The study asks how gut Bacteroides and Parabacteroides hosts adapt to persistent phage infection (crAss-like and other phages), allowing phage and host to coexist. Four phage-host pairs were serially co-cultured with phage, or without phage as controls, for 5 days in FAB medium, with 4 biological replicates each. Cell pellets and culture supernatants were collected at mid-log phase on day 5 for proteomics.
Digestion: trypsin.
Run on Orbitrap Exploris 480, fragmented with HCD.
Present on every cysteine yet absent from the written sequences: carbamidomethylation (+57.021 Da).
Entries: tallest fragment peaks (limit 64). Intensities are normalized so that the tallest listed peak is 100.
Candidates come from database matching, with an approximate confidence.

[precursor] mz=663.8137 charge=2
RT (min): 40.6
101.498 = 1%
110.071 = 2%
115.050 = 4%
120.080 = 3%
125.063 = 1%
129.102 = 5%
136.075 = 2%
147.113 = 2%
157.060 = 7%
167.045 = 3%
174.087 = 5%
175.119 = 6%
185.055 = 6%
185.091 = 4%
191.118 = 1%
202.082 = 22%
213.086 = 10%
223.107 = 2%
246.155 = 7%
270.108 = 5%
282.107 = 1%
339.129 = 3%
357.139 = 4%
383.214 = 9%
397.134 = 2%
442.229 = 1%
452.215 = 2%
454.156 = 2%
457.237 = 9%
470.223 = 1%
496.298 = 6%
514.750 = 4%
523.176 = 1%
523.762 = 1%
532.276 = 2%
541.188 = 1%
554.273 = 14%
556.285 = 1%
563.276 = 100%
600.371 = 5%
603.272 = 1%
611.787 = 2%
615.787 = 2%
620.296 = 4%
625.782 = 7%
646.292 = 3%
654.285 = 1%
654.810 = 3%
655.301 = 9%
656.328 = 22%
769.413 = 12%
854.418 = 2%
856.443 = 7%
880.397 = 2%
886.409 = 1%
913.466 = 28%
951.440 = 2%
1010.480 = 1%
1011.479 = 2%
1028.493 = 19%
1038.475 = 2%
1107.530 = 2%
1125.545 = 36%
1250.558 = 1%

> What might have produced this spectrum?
{"SNPDGSICLHAR": "99%"}

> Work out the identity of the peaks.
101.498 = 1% ?
110.071 = 2% immonium H
115.050 = 4% ?
120.080 = 3% ?
125.063 = 1% ?
129.102 = 5% ?
136.075 = 2% ?
147.113 = 2% ?
157.060 = 7% ?
167.045 = 3% ?
174.087 = 5% a2
175.119 = 6% y1
185.055 = 6% b2-NH3
185.091 = 4% internal-PD-CO
191.118 = 1% ?
202.082 = 22% b2
213.086 = 10% internal-PD
223.107 = 2% ?
246.155 = 7% y2
270.108 = 5% internal-PDG
282.107 = 1% b3-NH3
339.129 = 3% ?
357.139 = 4% internal-PDGS
383.214 = 9% y3
397.134 = 2% b4-NH3
442.229 = 1% ?
452.215 = 2% ?
454.156 = 2% b5-NH3
457.237 = 9% y8(2+)
470.223 = 1% internal-PDGSI
496.298 = 6% y4
514.750 = 4% y9(2+)
523.176 = 1% ?
523.762 = 1% ?
532.276 = 2% ?
541.188 = 1% b6-NH3
554.273 = 14% y10-H2O(2+)
556.285 = 1% ?
563.276 = 100% y10(2+)
600.371 = 5% ?
603.272 = 1% ?
611.787 = 2% y11-NH3(2+)
615.787 = 2% ?
620.296 = 4% y11(2+)
625.782 = 7% ?
646.292 = 3% ?
654.285 = 1% ?
654.810 = 3% p-H2O(2+)
655.301 = 9% p-NH3(2+)
656.328 = 22% y5
769.413 = 12% y6
854.418 = 2% ?
856.443 = 7% y7
880.397 = 2% ?
886.409 = 1% ?
913.466 = 28% y8
951.440 = 2% ?
1010.480 = 1% y9-H2O
1011.479 = 2% y9-H2O iso1
1028.493 = 19% y9
1038.475 = 2% ?
1107.530 = 2% y10-H2O
1125.545 = 36% y10
1250.558 = 1% ?

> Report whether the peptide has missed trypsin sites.
Missed sites: 0.

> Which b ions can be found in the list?
b2.